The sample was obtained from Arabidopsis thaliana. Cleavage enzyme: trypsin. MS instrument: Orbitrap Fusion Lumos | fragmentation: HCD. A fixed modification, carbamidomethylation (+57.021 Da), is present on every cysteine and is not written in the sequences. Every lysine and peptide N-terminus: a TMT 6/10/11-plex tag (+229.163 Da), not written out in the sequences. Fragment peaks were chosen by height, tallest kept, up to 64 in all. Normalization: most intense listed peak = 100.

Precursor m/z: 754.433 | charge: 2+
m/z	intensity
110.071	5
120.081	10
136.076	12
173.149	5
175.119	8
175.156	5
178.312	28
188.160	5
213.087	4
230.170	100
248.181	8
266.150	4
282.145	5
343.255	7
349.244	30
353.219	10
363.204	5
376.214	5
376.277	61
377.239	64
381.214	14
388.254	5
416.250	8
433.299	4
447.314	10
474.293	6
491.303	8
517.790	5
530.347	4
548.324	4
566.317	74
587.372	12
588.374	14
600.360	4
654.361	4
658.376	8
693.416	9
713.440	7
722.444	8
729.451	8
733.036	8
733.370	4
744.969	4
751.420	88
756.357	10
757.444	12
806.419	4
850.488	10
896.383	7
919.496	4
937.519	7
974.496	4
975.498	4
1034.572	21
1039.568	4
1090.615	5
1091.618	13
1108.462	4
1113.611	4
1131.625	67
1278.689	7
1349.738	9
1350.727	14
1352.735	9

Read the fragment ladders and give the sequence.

The uncharged mass of the precursor at m/z 754.433 (2+) is 1506.851 Da.

y ladder, read from the C-terminal end, beginning with water plus a proton (19.018):
y1 376.277: +357.259 = K(+229.16)
y2 491.303: +115.026 = D
y3 654.361: +163.058 = Y
y4 751.420: +97.059 = P
y5 850.488: +99.068 = V
y6 937.519: +87.031 = S
y7 1034.572: +97.053 = P
y8 1131.625: +97.053 = P
From the final y ion to the full peptide (MH+): 376.23 = F with the terminal +229.16

b series from the N-terminal end, starting value H+ (1.007):
b1 377.239: +376.232 = F with the terminal +229.16
b2 474.293: +97.054 = P
b4 658.376: +184.083 = a gap that may be P + S (this step gives no order)
b5 757.444: +99.068 = V

Peptide matched to the spectrum: FPPSVPYDK, computed mass 1506.849 Da.

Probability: 99%
Fragment matches: 120.081 imm. F | 136.076 imm. Y | 230.170 intact tag | 282.145 internal PPS | 349.244 a1 | 376.214 y4++ | 376.277 y1 | 377.239 b1 | 381.214 internal PPSV | 474.293 b2 | 491.303 y2 | 517.790 y7++ | 566.317 y8++ | 654.361 y3 | 658.376 b4 | 729.451 a5 | 751.420 y4 | 757.444 b5 | 850.488 y5 | 937.519 y6 | 1034.572 y7 | 1113.611 y8-H2O | 1131.625 y8